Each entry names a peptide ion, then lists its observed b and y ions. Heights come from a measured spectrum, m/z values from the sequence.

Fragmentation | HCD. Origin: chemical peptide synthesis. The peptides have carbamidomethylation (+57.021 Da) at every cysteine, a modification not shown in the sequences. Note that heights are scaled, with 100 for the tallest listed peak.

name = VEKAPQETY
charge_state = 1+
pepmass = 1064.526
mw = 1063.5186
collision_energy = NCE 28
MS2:
283.129: 1 = y2
357.213: 2 = b3
412.171: 2 = y3
428.250: 11 = b4
525.303: 2 = b5
540.230: 1 = y4
637.283: 100 = y5
653.362: 5 = b6
708.320: 20 = y6
782.404: 12 = b7
836.415: 13 = y7
883.452: 10 = b8
965.457: 2 = y8

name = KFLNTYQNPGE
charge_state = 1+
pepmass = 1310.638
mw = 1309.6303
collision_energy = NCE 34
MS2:
276.171: 8 = b2
302.135: 58 = y3
389.255: 24 = b3
416.178: 20 = y4
503.298: 19 = b4
544.236: 6 = y5
604.345: 31 = b5
767.409: 53 = b6
895.467: 82 = b7
1009.510: 100 = b8
1106.563: 8 = b9
1163.584: 5 = b10

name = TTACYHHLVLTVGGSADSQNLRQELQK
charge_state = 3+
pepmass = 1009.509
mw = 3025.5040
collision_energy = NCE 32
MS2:
147.113: 83 = y1
203.103: 25 = b2
275.171: 33 = y2
388.255: 33 = y3
492.721: 50 = b8++
542.256: 67 = b9++
598.798: 42 = b10++
622.341: 100 = y10++
649.322: 58 = b11++
734.293: 83 = b6
787.400: 25 = y14++
815.911: 33 = y15++
865.445: 50 = y16++
871.352: 83 = b7
892.425: 25 = b17++
915.969: 33 = y17++
972.511: 58 = y18++
984.436: 75 = b8
1022.045: 75 = y19++
1028.585: 33 = y8
1078.587: 58 = y20++
1083.504: 83 = b9
1147.117: 75 = y21++
1196.588: 42 = b10
1215.646: 33 = y22++
1297.636: 42 = b11
1358.702: 25 = y11
1376.677: 42 = b25++
1377.193: 67 = y24++
1412.712: 33 = y25++
1440.707: 33 = b26++
1630.814: 75 = y15

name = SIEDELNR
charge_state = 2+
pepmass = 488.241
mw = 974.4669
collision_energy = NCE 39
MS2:
175.119: 30 = y1
201.123: 22 = b2
289.162: 14 = y2
402.246: 28 = y3
531.289: 58 = y4
646.315: 41 = y5
775.358: 100 = y6

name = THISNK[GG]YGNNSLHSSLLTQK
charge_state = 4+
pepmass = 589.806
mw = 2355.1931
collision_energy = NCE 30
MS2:
147.113: 16 = y1
239.114: 40 = b2
275.171: 4 = y2
352.198: 18 = b3
376.219: 7 = y3
398.209: 15 = b6++
439.230: 5 = b4
479.741: 7 = b7++
489.303: 5 = y4
508.251: 3 = b8++
513.801: 2 = y9++
553.273: 9 = b5
565.273: 3 = b9++
601.983: 5 = y15+++
614.338: 9 = y11++
623.306: 4 = b16+++
639.997: 2 = y16+++
669.008: 11 = y17+++
671.360: 13 = y12++
689.419: 6 = y6
699.870: 100 = y13++
706.703: 7 = y18+++
776.451: 17 = y7
781.402: 61 = y14++
795.411: 7 = b6
902.471: 4 = y15++
913.510: 17 = y8
1003.008: 3 = y17++
1026.594: 3 = y9

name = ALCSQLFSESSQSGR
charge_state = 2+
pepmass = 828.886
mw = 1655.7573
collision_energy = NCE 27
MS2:
175.119: 2 = y1
185.128: 6 = b2
232.140: 6 = y2
319.172: 11 = y3
345.159: 24 = b3
432.191: 5 = b4
447.231: 5 = y4
534.263: 11 = y5
560.250: 18 = b5
621.295: 28 = y6
673.334: 21 = b6
736.825: 19 = y13++
750.338: 19 = y7
793.367: 3 = y14++
820.402: 16 = b7
837.370: 78 = y8
907.434: 3 = b8
984.438: 100 = y9
1036.477: 2 = b9
1097.522: 47 = y10
1123.509: 2 = b10
1225.581: 13 = y11
1312.613: 24 = y12
1472.643: 4 = y13

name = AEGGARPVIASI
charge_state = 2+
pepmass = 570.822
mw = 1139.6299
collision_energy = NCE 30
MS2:
132.102: 36 = y1
201.087: 39 = b2
219.134: 100 = y2
258.108: 5 = b3
290.171: 13 = y3
369.698: 9 = b8++
403.255: 2 = y4
426.240: 17 = b9++
461.759: 15 = b10++
505.275: 7 = b11++
542.268: 11 = b6
599.376: 4 = y6
738.389: 35 = b8
755.477: 4 = y7
826.515: 3 = y8
851.473: 67 = b9
922.510: 100 = b10
940.557: 59 = y10
1009.543: 33 = b11

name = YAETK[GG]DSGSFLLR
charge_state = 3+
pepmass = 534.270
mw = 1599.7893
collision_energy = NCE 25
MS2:
175.119: 16 = y1
235.108: 100 = b2
274.681: 11 = y4++
288.203: 26 = y2
318.197: 9 = y5++
354.172: 6 = b5++
364.150: 16 = b3
390.224: 9 = y7++
401.287: 51 = y3
411.685: 16 = b6++
455.201: 12 = b7++
465.198: 12 = b4
548.355: 66 = y4
568.807: 33 = y9++
619.330: 60 = y10++
635.388: 45 = y5
657.304: 5 = b11++
683.852: 90 = y11++
692.409: 79 = y6
707.336: 7 = b5
719.370: 77 = y12++
779.441: 45 = y7
822.363: 13 = b6
894.468: 49 = y8
909.395: 4 = b7
966.416: 8 = b8

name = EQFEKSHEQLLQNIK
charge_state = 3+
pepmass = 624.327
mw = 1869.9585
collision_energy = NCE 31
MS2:
147.113: 35 = y1
258.108: 37 = b2
260.197: 14 = y2
374.240: 20 = y3
405.177: 4 = b3
443.706: 4 = b7++
502.298: 22 = y4
508.228: 8 = b8++
561.817: 14 = y9++
572.257: 6 = b9++
605.333: 22 = y10++
615.382: 39 = y5
628.799: 6 = b10++
669.380: 35 = y11++
685.341: 8 = b11++
728.466: 33 = y6
733.902: 33 = y12++
749.370: 6 = b12++
806.392: 10 = b13++
807.436: 100 = y13++
856.525: 22 = y7
862.934: 8 = b14++
886.405: 8 = b7
985.568: 18 = y8
1122.627: 6 = y9
1209.659: 6 = y10